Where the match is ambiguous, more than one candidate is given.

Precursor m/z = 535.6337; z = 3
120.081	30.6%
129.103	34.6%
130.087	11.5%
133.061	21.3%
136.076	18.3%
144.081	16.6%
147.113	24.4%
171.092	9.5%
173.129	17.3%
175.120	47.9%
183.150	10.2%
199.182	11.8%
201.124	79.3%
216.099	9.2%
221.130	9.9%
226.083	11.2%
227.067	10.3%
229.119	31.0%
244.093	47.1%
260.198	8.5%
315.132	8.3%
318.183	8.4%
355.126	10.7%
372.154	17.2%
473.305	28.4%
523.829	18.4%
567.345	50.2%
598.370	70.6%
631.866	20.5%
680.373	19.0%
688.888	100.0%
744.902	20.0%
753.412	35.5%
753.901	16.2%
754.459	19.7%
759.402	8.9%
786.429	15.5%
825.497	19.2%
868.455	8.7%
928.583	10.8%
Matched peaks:
- y1, 175.120
- y8++, 473.305
- y9++, 523.829
- y10++, 567.345
- y11++, 631.866
- y12++, 688.888
- y13++, 753.412
- b2, 229.119
- y8-NH3, 928.583
- y12-NH3++, 680.373
- y13-NH3++, 744.902
- a2, 201.124
- internal EN-CO, 216.099
- internal EN-H2O, 226.083
- internal EN, 244.093
Possible identities:
  VENESTPLPRPPIR [99%]
Mods: none | Precursor mass error: +6.9 ppm | Bonds covered: 7 of 13 | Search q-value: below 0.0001 | Organism: Mus musculus | Observed mass: 1603.879 Da | Order not fixed by the main ion series: P7-I13

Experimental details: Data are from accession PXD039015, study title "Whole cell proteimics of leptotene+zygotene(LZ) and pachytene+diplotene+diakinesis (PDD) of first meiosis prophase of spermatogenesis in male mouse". Origin (species): Mus musculus. enzyme=trypsin. Fragmentation by HCD; spectra measured on Q Exactive Plus.